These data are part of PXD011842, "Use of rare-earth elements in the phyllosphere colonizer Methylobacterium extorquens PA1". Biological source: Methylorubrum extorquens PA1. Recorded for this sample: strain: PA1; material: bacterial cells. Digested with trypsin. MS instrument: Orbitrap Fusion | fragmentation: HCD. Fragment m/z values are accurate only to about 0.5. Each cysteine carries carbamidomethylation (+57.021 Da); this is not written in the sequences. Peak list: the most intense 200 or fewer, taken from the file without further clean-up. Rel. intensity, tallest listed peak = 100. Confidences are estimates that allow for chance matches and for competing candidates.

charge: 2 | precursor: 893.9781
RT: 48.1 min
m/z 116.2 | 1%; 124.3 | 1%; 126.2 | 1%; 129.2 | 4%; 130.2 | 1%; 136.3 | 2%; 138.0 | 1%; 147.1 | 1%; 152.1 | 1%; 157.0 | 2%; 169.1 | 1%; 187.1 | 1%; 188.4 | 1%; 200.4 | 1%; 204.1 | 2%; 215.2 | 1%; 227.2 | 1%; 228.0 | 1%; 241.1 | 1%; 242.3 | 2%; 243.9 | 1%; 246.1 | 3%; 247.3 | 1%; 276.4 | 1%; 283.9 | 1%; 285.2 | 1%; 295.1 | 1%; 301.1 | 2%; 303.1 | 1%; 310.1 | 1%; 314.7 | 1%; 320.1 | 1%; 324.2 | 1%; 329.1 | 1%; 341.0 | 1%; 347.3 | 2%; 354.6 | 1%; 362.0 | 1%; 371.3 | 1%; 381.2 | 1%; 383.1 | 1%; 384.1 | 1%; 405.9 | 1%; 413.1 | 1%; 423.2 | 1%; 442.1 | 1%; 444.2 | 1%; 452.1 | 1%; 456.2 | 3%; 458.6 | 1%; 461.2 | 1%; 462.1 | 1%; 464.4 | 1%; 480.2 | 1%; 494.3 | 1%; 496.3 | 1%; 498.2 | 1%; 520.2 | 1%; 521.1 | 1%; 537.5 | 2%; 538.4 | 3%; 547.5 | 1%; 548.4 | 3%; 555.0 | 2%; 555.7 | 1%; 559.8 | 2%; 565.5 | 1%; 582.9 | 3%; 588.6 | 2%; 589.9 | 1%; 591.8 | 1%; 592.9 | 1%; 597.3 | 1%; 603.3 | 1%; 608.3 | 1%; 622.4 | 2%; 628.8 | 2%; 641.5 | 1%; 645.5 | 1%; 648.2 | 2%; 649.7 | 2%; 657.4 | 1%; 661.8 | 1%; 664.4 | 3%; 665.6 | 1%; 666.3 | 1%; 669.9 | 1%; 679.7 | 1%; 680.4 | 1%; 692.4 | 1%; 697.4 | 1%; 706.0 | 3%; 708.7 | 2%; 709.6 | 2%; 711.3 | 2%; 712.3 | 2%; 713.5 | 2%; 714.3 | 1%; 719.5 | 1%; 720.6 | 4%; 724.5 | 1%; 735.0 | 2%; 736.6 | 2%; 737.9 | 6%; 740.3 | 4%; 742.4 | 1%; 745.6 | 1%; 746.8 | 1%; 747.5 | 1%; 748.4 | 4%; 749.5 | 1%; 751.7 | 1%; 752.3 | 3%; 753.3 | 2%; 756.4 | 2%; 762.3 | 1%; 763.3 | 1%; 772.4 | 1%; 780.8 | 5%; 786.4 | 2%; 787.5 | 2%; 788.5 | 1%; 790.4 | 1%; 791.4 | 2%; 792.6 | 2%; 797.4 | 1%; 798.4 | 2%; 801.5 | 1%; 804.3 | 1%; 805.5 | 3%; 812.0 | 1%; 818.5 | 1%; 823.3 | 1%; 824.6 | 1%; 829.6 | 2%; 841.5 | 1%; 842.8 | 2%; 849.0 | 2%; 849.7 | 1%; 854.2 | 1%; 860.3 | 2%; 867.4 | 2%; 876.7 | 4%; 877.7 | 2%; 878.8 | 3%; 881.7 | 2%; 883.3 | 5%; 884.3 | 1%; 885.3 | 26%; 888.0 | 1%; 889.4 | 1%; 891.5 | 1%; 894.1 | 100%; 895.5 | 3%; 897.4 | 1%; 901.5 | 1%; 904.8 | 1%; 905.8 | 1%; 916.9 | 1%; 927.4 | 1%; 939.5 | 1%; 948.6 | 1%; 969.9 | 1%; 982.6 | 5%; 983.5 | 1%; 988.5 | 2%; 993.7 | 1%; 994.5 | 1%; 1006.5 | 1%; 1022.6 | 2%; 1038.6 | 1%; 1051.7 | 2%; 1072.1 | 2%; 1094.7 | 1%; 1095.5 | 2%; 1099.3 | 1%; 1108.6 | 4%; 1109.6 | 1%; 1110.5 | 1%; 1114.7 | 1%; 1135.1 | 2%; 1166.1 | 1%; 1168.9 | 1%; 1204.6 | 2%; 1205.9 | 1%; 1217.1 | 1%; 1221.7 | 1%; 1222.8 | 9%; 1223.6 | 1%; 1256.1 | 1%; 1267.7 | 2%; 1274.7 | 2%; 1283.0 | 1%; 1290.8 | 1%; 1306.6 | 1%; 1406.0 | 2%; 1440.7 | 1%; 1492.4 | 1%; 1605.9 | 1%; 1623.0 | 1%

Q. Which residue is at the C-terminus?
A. K (lysine).

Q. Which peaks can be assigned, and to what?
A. 129.2 y1-H2O; 147.1 y1; 227.2 b2; 246.1 y2; 347.3 y3; 461.2 y4; 565.5 b5; 622.4 b6; 748.4 y7; 749.5 y7 isotope; 780.8 y15 2+; 787.5 y8-H2O; 788.5 y8-H2O isotope; 805.5 y8; 883.3 b8; 884.3 b8 isotope; 885.3 p-H2O 2+; 982.6 b9; 983.5 b9 isotope; 1051.7 y10; 1108.6 b11-H2O; 1109.6 b11-H2O isotope; 1204.6 y12-H2O; 1221.7 b12-H2O; 1222.8 y12; 1440.7 b14

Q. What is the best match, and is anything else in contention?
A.
  LLSNHGNFVGSLSNTVK - 0.99

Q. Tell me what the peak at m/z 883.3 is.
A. m/z 883.3 corresponds to b8, i.e. the first 8 residues (LLSNHGNF), charge 1+.

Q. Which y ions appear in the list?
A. y1, y2, y3, y4, y7, y8, y10, y12 and y15.

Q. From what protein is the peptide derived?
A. Electron transfer flavoprotein-ubiquinone oxidoreductase (KEC54_23795, A0AAX3WCS3), residues 109 to 125; the same sequence is also encoded elsewhere (other genes: 2).

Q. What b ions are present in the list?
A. b2, b5, b6, b8, b9 and b14.